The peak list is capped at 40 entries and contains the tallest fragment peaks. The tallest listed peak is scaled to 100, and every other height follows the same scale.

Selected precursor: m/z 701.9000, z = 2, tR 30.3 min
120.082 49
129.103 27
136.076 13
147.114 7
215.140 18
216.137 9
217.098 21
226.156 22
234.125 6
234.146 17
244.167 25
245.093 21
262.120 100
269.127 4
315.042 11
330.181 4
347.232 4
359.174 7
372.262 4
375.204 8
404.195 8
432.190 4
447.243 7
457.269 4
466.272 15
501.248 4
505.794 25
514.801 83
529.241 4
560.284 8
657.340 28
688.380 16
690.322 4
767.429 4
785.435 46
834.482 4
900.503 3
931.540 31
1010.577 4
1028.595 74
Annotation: 147.114 -> y1+ +K, 244.167 -> y2+ +P, 372.262 -> y3+ +K, 834.482 -> y7+, 931.540 -> y8+ +P, 466.272 -> y8++, 1028.595 -> y9+ +P, 514.801 -> y9++, 262.120 -> b2+ +FN, 375.204 -> b3+ +L, 129.103 -> y1-H2O+, 226.156 -> y2-H2O+, 245.093 -> b2-NH3+, 234.125 -> a2+, 269.127 -> internal PGN, 432.190 -> internal PGNY, 529.241 -> internal PPGNY, 560.284 -> internal PGNYK, 657.340 -> internal PPGNYK, 688.380 -> internal PGNYKK, 120.082 -> Imm-F, 136.076 -> Imm-Y
Top candidate: FNLPPGNYKKPK
Confidence: 99%
PTMs: none | Elemental formula: C67H103N17O16 | Bond coverage: 7 of 11 | Protein: Fibroblast growth factor 1 (FGF1, P05230) | Protein positions: 16-27 | Taxon: Homo sapiens

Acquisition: The sample was obtained from Homo sapiens. The proteins had been digested by trypsin. Peptides were fragmented with HCD.